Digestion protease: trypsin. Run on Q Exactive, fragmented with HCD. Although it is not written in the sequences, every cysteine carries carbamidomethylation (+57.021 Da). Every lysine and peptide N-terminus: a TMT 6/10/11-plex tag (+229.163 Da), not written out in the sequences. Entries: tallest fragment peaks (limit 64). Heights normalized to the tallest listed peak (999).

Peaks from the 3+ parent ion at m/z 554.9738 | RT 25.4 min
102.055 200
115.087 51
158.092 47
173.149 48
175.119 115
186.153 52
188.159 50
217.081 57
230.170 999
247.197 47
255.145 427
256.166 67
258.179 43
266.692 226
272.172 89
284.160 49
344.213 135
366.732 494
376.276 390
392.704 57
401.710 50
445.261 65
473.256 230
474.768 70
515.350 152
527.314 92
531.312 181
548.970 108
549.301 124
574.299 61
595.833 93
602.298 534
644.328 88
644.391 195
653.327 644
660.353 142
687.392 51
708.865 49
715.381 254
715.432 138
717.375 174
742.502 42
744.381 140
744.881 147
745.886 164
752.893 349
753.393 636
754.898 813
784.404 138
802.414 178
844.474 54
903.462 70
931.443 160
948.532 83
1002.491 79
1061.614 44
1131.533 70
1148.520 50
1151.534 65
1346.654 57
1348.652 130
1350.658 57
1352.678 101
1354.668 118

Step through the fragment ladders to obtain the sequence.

For the precursor at m/z 554.9738 in charge state 3+, the neutral mass is 1661.900 Da.

y ladder (C-terminus first), start = water + proton (19.018):
y1 376.276: +357.258 = K(+229.16)
y? 948.532: +572.256 = a stretch that the mass alone does not identify
y? 1061.614: +113.082 = L/I
Delta mass, final y ion to intact peptide (MH+): 601.29 = a stretch that the mass alone does not identify

b ions read from the N-terminal end; the starting point is a proton (1.007):
b1 344.213: +343.206 = N with the terminal +229.16
b2 473.256: +129.043 = E
b3 602.298: +129.042 = E
b4 715.381: +113.083 = L/I
b5 802.414: +87.033 = S
b7 1002.491: +200.077 = possibly A + E
b8 1131.533: +129.042 = E
MH+ - H2O - last b ion: 513.36 = possibly K(+229.16) + R

Between the cleavages of b 1131.533 and y 376.276, by the precursor mass: 156.11 = R

What the steps support is NEELS<gap 200.077>ERK; they leave the rest open. Read L as L or I.

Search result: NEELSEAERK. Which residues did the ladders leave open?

200.077 = EA (calculated 200.080)
Its calculated mass is 1661.899 Da, and the precursor gives 1661.900.

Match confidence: 0.99
Annotated peaks: 376.276 (y1 +K), 266.692 (y2++ +R), 366.732 (y4++ +AE), 948.532 (y6 +SE), 474.768 (y6++), 1061.614 (y7 +L), 531.312 (y7++), 595.833 (y8++ +E), 660.353 (y9++ +E), 344.213 (b1 +N), 473.256 (b2 +E), 602.298 (b3 +E), 715.381 (b4 +L), 802.414 (b5 +S), 1002.491 (b7 +EA), 1131.533 (b8 +E), 644.328 (b9++ +R), 515.350 (y2-NH3), 258.179 (y2-NH3++), 644.391 (y3-NH3), 715.432 (y4-NH3), 844.474 (y5-NH3), 784.404 (b5-H2O), 445.261 (a2), 574.299 (a3), 687.392 (a4), 548.970 (parent-H2O+++), 549.301 (parent-NH3+++), 217.081 (int(SE)), 102.055 (imm E), 230.170 (tag ion)